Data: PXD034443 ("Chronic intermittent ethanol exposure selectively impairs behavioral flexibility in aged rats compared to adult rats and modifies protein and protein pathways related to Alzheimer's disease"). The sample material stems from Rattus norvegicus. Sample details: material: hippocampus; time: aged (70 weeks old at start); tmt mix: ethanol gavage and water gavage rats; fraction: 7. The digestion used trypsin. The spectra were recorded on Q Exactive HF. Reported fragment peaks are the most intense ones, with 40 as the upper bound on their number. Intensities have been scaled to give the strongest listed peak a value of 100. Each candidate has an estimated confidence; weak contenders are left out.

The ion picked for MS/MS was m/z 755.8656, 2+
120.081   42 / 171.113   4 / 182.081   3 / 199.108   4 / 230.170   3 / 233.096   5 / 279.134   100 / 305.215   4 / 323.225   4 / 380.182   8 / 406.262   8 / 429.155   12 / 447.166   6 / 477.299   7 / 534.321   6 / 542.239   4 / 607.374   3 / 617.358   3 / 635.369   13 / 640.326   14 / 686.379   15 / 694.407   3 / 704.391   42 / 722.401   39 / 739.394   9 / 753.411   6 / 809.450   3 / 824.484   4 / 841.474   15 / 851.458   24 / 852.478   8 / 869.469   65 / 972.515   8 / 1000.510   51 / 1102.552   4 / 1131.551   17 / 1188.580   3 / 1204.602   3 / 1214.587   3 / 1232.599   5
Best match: (+304.21)-TAGTSFMMTPY - 99%
Mods: a TMTpro tag on the N-terminus
Theoretical neutral mass: 1509.7168 Da
Intensity explained: 84%
Bonds covered: 10 of 10
Observed mass: 1509.717 Da
Assignments: 120.08 F immonium, 171.11 int TP-28, 182.08 y1, 199.11 int TP, 233.10 int MT, 279.13 y2, 305.22 tag ion, 380.18 y3, 406.26 b1, 477.30 b2, 534.32 b3, 607.37 a4, 617.36 b4-18, 635.37 b4, 694.41 a5, 704.39 b5-18, 722.40 b5, 841.47 a6, 851.46 b6-18, 869.47 b6, 972.52 a7, 1000.51 b7, 1131.55 b8, 1204.60 a9, 1214.59 b9-18, 1232.60 b9